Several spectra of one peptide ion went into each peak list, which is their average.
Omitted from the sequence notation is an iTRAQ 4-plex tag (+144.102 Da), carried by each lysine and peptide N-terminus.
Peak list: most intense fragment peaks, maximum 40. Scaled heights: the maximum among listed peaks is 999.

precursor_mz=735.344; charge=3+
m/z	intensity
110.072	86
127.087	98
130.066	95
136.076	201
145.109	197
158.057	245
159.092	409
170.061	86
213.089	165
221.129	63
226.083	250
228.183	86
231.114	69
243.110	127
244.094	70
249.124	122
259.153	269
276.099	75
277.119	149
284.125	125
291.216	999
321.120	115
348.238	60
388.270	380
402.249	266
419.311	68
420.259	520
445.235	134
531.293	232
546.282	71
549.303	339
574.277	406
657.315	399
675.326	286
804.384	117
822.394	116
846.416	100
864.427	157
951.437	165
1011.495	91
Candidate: NWETFENQFEWEEK (prob. 99%)
Monoisotopic mass: 2203.0102 Da; Intensity explained: 76%; Order taken from the database: N7-Q8, E10-W11
Fragment assignments: cleaved tag 145.109, W immonium 159.092, int. TF-CO 221.129, int. EN-H2O 226.083, int. TF-H2O 231.114, int. NQ 243.110, int. EN 244.094, int. TF 249.124, b1 259.153, int. FE 277.119, y1 291.216, y2-H2O 402.249, y2 420.259, b2 445.235, y3-H2O 531.293, a3 546.282, y3 549.303, b3 574.277, b4-H2O 657.315, b4 675.326, b5-H2O 804.384, b5 822.394, y5-H2O 846.416, y5 864.427, b6 951.437, y6 1011.495

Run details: The sample originates from Plasmodium falciparum. Fragmentation was carried out by HCD.